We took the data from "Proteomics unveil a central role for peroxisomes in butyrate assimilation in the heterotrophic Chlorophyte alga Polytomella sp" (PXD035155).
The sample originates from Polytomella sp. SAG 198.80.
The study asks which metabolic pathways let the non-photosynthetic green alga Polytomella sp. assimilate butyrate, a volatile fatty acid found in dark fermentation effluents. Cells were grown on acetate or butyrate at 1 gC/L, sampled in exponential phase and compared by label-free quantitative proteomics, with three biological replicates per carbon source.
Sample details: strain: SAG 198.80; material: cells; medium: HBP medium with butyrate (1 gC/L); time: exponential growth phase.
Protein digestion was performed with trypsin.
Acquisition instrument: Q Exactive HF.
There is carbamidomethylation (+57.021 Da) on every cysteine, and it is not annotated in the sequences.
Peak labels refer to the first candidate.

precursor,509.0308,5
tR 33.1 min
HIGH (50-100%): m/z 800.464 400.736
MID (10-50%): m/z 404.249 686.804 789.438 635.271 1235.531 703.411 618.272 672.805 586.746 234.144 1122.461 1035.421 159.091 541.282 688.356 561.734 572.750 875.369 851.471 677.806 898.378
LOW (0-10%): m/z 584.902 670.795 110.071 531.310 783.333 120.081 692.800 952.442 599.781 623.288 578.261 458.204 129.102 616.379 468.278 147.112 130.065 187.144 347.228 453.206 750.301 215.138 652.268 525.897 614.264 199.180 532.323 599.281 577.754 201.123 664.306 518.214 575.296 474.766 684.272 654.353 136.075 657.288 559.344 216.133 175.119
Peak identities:
147.112,y1
234.144,y2
347.228,y3
404.249,y4
201.123,b2
453.206,b4
1122.461,b10
561.734,b10^2
618.272,b11^2
686.804,b12^2
458.204,b12^3
129.102,y1-H2O
216.133,y2-H2O
677.806,b12-H2O^2
110.071,Imm-H
120.081,Imm-F
159.091,Imm-W
Suggested sequence: VTHN[+0.9840]GLCHSDLHMAFDDWGISK, 0.85; alternatively another sequence or form, 0.15
Mods: deamidation on N4; Molecular formula: C110H161N31O35S2; Precursor mass error: -1.4 ppm; Precursor neutral mass: 2540.118 Da; Residues whose order the peaks leave open: V1-T2, H3-N4, G5-D10, M13-W18